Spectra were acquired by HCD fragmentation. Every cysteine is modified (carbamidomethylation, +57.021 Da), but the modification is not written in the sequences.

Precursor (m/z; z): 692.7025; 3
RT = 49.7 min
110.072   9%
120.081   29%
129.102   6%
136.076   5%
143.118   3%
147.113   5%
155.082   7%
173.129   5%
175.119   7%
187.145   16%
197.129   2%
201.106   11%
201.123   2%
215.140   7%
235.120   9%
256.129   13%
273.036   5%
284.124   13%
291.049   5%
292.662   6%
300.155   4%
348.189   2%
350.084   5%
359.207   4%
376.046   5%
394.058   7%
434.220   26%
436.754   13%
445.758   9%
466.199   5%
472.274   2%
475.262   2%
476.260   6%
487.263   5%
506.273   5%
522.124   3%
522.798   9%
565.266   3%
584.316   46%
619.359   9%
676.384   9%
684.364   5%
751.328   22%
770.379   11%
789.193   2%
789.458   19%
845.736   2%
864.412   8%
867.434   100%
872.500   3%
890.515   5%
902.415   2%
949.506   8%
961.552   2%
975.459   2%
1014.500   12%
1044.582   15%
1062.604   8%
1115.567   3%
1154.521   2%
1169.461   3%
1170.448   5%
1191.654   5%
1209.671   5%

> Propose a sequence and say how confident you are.
PHSLALGLTATFPGEPGASPR - 0.99

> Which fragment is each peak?
175.119 y1
359.207 y3
487.263 y5
584.316 y6
292.662 y6++
770.379 y8
867.434 y9
434.220 y9++
1014.500 y10
1115.567 y11
235.120 b2
506.273 b5
619.359 b6
676.384 b7
789.458 b8
890.515 b9
445.758 b9++
961.552 b10
1062.604 b11
1209.671 b12
872.500 b9-H2O
436.754 b9-H2O++
472.274 b10-H2O++
1044.582 b11-H2O
522.798 b11-H2O++
1191.654 b12-H2O
155.082 internal-PG
173.129 internal-SL-CO
187.145 internal-LT-CO
197.129 internal-LT-H2O
201.123 internal-SL
215.140 internal-LT
256.129 internal-ASP
284.124 internal-PGE
110.072 imm. H
120.081 imm. F

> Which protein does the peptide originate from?
von Willebrand factor C and EGF domain-containing protein (VWCE, Q96DN2), residues 823 to 843.

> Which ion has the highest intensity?
Identity of m/z 867.434: y9 - the last 9 residues (PGEPGASPR), charge 1+.